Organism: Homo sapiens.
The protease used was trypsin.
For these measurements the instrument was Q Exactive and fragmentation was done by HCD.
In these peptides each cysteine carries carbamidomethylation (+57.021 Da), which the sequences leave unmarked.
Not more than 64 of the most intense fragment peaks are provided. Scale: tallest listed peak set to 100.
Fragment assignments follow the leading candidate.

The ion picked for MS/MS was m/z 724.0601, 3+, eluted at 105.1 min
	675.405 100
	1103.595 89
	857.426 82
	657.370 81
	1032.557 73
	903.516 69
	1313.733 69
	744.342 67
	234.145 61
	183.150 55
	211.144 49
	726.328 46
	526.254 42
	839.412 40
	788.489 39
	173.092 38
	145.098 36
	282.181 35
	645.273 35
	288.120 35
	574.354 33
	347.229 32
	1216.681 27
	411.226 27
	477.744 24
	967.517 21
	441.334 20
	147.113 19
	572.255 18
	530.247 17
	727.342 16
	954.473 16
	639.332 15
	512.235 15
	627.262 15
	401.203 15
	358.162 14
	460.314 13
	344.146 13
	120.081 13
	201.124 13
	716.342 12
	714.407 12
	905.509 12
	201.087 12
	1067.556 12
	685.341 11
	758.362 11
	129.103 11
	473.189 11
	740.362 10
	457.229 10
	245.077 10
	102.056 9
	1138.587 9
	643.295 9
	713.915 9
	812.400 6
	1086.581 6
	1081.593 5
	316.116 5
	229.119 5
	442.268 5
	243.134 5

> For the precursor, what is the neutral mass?
The m/z less the proton mass (1.00728), all multiplied by 3, is 2169.158 Da.

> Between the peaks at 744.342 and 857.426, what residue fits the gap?
Gap 113.084: leucine or isoleucine (L/I), residue mass 113.084.

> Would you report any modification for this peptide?
No.

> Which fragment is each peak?
  147.113 y1 +K
  234.145 y2 +S
  347.229 y3 +L
  460.314 y4 +I
  574.354 y5 +N
  675.405 y6 +T
  788.489 y7 +I
  903.516 y8 +D
  1032.557 y9 +E
  1103.595 y10 +A
  1216.681 y11 +L
  1313.733 y12 +P
  657.370 y12²⁺
  713.915 y13²⁺ +L
  173.092 b2 +TA
  288.120 b3 +D
  401.203 b4 +L
  530.247 b5 +E
  645.273 b6 +D
  744.342 b7 +V
  857.426 b8 +L
  954.473 b9 +P
  1067.556 b10 +L
  129.103 y1-H2O
  512.235 b5-H2O
  627.262 b6-H2O
  726.328 b7-H2O
  839.412 b8-H2O
  145.098 a2
  716.342 a7
  183.150 int LP-CO
  201.087 int AE
  201.124 int LS
  211.144 int LP
  229.119 int DL
  243.134 int LE
  245.077 int ED
  282.181 int PLA
  316.116 int AED
  344.146 int EDV
  358.162 int DLE
  411.226 int PLAE
  442.268 int ITNI
  457.229 int LEDV
  473.189 int DLED
  526.254 int PLAED
  639.332 int PLAEDI
  102.056 imm E

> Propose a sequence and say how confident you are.
* TADLEDVLPLAEDITNILSK [almost certain, 99%]

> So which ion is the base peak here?
m/z 675.405, ion y6, the last 6 residues (TNILSK), charge 1+.

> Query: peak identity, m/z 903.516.
The peak at m/z 903.516 is y8: the last 8 residues (DITNILSK), charge 1+.

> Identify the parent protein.
Vitamin D-binding protein (GC, P02774), residues 245 to 264.

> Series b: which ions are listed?
b2, b3, b4, b5, b6, b7, b8, b9 and b10.